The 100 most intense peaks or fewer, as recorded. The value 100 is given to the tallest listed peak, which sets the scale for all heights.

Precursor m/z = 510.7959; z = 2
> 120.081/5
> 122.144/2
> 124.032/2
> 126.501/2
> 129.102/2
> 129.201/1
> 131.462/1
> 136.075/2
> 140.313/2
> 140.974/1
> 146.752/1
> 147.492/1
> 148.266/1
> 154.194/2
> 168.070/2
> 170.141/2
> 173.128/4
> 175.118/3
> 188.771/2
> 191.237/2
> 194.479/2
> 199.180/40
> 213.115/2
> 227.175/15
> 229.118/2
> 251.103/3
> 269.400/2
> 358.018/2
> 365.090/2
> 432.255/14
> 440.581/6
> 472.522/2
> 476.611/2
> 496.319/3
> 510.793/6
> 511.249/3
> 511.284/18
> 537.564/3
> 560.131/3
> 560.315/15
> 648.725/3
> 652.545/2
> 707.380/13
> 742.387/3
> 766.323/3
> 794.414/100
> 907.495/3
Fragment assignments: y1 +R at 175.118; y4 +GIS at 432.255; y5 +Q at 560.315; y6 +F at 707.380; y7 +S at 794.414; y8 +L at 907.495; b2 +LL at 227.175; a2 at 199.180; p++ at 510.793; imm F at 120.081
Matches:
1) LLSFQGISR, almost certain
PTMs: none
Elemental formula: C46H77N13O13
Monoisotopic mass: 1019.5764 Da
Intensity explained: 68%
Backbone bonds with an ion: 6 of 8
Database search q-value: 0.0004
Precursor neutral mass: 1019.577 Da

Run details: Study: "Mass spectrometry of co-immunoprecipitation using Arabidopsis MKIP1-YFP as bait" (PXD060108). Biological source: Arabidopsis thaliana. Soluble leaf proteins immunoprecipitated with anti-YFP µMACS beads; TCA precipitation, microwave trypsin digestion, optional Phoenix cleanup; nanoAcquity C18 90-min gradient, Q Exactive DDA top12 HCD; MaxQuant. Recorded for this sample: strain: Col-0; extract: anti-YFP co-immunoprecipitate. Digested with trypsin. Instrument | Q Exactive. Where isotope peaks gave a fragment's charge, it was converted to its singly charged m/z.